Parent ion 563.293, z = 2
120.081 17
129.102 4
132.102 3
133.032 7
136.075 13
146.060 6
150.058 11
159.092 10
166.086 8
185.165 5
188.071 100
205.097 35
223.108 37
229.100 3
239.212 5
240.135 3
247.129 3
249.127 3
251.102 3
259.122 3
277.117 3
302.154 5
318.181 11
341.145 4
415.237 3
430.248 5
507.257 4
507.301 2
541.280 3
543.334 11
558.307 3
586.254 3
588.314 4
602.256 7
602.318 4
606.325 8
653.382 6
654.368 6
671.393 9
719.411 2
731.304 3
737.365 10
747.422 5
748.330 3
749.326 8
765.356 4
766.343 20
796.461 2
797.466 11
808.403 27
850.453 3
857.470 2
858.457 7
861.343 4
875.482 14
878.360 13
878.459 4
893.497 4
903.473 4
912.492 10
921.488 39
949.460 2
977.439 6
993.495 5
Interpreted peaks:
- Y immonium, 136.075
- W immonium, 159.092
- y1, 205.097
- a2, 223.108
- b2, 251.102
- internal VMA, 302.154
- y2, 318.181
- internal VMAL, 415.237
- internal KVMA, 430.248
- b4, 507.257
- b5-H2O, 588.314
- b5, 606.325
- b6, 737.365
- y6, 747.422
- b7, 808.403
- y7-NH3, 858.457
- y7, 875.482
- a8, 893.497
- b8-H2O, 903.473
- b8, 921.488
Rank 1: SYQKVMALW, probability 0.99
Chemical formula: C53H80N12O13S
Monoisotopic mass: 1124.5689 Da
Bond coverage: 7 of 8
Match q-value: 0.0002
From protein: Microtubule-actin cross-linking factor 1, isoforms 1/2/3/4/5 (MACF1, Q9UPN3)
Location: 939-947
Protein's organism: Homo sapiens
Observed mass: 1124.571 Da

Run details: Species of origin: Homo sapiens. Sample conditions: material: primary tumor tissue (large intestine); clinical group: colorectal adenocarcinoma; extract: HLA class I peptides (W6/32 immunoprecipitation). The samples were not digested with a protease. Instrument of acquisition: Orbitrap Ascend.